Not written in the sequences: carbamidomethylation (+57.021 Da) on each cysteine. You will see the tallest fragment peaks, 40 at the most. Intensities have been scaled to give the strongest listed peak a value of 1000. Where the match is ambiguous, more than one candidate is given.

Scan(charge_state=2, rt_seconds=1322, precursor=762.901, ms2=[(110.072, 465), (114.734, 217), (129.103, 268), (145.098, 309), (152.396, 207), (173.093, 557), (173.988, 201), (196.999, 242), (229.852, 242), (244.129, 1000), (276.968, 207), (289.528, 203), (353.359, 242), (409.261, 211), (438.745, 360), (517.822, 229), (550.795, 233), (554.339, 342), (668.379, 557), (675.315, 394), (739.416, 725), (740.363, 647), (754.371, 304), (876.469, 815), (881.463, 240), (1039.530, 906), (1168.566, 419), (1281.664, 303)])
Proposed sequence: TAALEYHANPRPGK, probability 0.99
Modifications: none
Chemical formula: C67H105N21O20
Backbone bonds with an ion: 8 of 13
Measured neutral mass: 1523.787 Da
Assignments: 110.072 [Imm-H]; 129.103 [y1-H2O+]; 145.098 [a2+]; 173.093 [b2+]; 244.129 [b3+]; 438.745 [y8++]; 554.339 [y5+]; 668.379 [y6+]; 739.416 [y7+]; 754.371 [precursor-NH3++]; 876.469 [y8+]; 1039.530 [y9+]; 1168.566 [y10+]; 1281.664 [y11+]

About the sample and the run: Cleavage enzyme: trypsin. Data were collected with HCD fragmentation on Q Exactive.